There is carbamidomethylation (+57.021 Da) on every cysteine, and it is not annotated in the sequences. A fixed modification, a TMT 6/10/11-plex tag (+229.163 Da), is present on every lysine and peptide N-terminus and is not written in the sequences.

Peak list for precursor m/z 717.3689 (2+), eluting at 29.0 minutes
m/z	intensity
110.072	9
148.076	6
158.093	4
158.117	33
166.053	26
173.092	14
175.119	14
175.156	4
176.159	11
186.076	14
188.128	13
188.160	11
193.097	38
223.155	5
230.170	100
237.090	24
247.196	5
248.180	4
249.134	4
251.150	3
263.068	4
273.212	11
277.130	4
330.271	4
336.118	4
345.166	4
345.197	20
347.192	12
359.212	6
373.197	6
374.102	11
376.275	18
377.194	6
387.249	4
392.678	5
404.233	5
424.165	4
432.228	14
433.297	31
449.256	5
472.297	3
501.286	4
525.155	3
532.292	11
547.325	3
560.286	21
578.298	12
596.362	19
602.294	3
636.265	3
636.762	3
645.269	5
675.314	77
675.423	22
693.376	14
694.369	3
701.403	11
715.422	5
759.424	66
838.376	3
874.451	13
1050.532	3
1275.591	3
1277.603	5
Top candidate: DSQN[Deamidated]YYGK
Confidence: 0.99
Modified residues: deamidation on N4
Formula: C58[13C]8H98N12[15N]2O21
Theoretical neutral mass: 1432.7240 Da
Explained intensity: 47%
Bonds covered: 7 of 7
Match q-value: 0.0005
Source protein: Choline transporter-like protein 2 (Slc44a2, Q8BY89)
Protein positions: 4-11
Organism: Mus musculus
Measured neutral mass: 1432.723 Da
Order not fixed by the main ion series: none
Peak assignments:
110.072	9	?
148.076	6	?
158.093	4	?
158.117	33	?
166.053	26	?
173.092	14	?
175.119	14	?
175.156	4	?
176.159	11	?
186.076	14	?
188.128	13	?
188.160	11	?
193.097	38	?
223.155	5	?
230.170	100	intact tag
237.090	24	?
247.196	5	?
248.180	4	?
249.134	4	?
251.150	3	?
263.068	4	?
273.212	11	?
277.130	4	?
330.271	4	?
336.118	4	?
345.166	4	?
345.197	20	b1
347.192	12	?
359.212	6	?
373.197	6	?
374.102	11	?
376.275	18	y1
377.194	6	?
387.249	4	?
392.678	5	?
404.233	5	a2
424.165	4	?
432.228	14	b2
433.297	31	y2
449.256	5	?
472.297	3	?
501.286	4	?
525.155	3	?
532.292	11	a3
547.325	3	?
560.286	21	b3
578.298	12	?
596.362	19	y3
602.294	3	?
636.265	3	?
636.762	3	?
645.269	5	?
675.314	77	b4
675.423	22	?
693.376	14	?
694.369	3	?
701.403	11	?
715.422	5	?
759.424	66	y4
838.376	3	b5
874.451	13	y5
1050.532	3	?
1275.591	3	?
1277.603	5	?

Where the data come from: The origin of the sample is Mus musculus. Experimental condition: strain: C57BL/6 background; material: tibialis anterior muscle; health: mixed: healthy and Duchenne muscular dystrophy models; time: 16 weeks of age; multiplexed genotypes: wild type, mdx, mdx52 (3 mice each); fraction: IEF fraction 08. Proteolytic enzyme: trypsin. Tandem mass spectra were obtained on Q Exactive by means of HCD fragmentation.